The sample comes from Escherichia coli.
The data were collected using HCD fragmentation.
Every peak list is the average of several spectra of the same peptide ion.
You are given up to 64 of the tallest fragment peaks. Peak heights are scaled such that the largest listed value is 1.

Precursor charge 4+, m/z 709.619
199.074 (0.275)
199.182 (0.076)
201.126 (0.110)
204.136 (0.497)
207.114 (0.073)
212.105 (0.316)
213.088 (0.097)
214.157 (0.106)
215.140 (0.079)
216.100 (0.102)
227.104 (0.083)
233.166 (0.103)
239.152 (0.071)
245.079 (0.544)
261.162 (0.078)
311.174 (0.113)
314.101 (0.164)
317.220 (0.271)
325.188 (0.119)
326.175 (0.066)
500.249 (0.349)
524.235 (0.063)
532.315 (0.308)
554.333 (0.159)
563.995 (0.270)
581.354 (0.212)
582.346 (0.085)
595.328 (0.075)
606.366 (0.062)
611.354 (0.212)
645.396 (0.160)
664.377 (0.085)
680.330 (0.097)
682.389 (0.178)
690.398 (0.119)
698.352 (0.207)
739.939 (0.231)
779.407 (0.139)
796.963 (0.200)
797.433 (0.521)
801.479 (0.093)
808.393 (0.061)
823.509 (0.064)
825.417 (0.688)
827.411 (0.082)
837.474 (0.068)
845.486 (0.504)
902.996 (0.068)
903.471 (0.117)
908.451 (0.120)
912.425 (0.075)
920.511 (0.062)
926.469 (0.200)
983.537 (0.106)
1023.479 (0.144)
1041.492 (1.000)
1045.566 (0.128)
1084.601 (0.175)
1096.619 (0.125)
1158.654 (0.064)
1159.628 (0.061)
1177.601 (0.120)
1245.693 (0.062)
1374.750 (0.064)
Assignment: DEVRPIDTDPNVLVM(+57.02)PADGVISQLGK
Match probability: 90%
Formula: C122H203N33O42S | Calculated monoisotopic mass: 2834.4484 Da | Intensity explained: 48% | Protein: Phosphatidylserine decarboxylase proenzyme (psd, P0A8K1) | Position in protein: 73-98 | Species: Escherichia coli
Annotated peaks: y2 204.136; y3 317.220; y5 532.315; y6 645.396; y8 801.479; y11 1084.601; b2 245.079; b4 500.249; b7 825.417; b8 926.469; b9 1041.492; y22-H2O++ 1159.628; b7-NH3 808.393; b8-H2O 908.451; b9-H2O 1023.479; internal IS 201.126; internal PN 212.105; internal DP 213.088; internal SQ 216.100; internal PNV 311.174; internal PID 326.175